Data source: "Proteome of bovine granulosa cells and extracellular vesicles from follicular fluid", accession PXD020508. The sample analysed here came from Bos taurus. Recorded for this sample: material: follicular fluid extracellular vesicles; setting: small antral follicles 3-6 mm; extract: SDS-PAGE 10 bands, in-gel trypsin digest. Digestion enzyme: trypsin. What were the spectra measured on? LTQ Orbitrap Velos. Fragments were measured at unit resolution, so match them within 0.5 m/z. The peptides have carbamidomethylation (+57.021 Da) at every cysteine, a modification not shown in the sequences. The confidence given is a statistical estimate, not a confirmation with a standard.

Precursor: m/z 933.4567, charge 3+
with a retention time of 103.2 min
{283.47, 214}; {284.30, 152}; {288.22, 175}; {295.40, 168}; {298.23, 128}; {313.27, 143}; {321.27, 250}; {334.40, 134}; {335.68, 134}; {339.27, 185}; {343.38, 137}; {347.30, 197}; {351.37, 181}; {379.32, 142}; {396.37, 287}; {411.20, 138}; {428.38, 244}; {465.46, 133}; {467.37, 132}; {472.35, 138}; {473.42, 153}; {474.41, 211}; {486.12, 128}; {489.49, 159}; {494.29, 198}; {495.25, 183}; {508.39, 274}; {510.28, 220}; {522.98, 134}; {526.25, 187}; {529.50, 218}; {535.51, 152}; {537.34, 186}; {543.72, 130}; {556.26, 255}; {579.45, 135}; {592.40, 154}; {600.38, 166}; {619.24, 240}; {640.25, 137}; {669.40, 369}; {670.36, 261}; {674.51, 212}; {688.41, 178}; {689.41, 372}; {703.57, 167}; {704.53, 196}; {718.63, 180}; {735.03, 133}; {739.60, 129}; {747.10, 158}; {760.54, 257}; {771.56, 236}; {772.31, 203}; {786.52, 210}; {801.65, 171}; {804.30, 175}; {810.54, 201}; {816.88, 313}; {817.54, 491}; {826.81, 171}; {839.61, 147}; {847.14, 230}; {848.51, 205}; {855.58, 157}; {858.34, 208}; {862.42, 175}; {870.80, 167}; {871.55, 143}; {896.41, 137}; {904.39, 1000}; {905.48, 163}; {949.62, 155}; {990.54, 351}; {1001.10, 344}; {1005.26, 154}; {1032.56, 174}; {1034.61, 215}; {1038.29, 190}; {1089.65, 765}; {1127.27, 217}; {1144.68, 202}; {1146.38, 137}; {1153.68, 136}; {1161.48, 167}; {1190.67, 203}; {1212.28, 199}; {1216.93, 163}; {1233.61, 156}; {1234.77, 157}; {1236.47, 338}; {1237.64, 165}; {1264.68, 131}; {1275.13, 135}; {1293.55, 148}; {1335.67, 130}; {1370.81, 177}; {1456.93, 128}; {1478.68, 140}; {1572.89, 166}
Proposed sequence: SGPFGQIFRPDNFVFGQSGAGNNWAK [90%]
PTMs: none | Elemental formula: C128H180N36O36 | Monoisotopic mass: 2797.3361 Da | Matched intensity: 25% | Backbone bonds with an ion: 9 of 25 | Neutral mass: 2797.348 Da | Order not shown by the fragments: S1-R9, P10-F13, G21-K26
What each peak is:
689.41 → y6
760.54 → y7
817.54 → y8
904.39 → y9
1032.56 → y10
1089.65 → y11
1236.47 → y12
1335.67 → y13
990.54 → b9
855.58 → b15^2
556.26 → b6-18
669.40 → b7-18
905.48 → y9 M+1
1237.64 → y12 M+1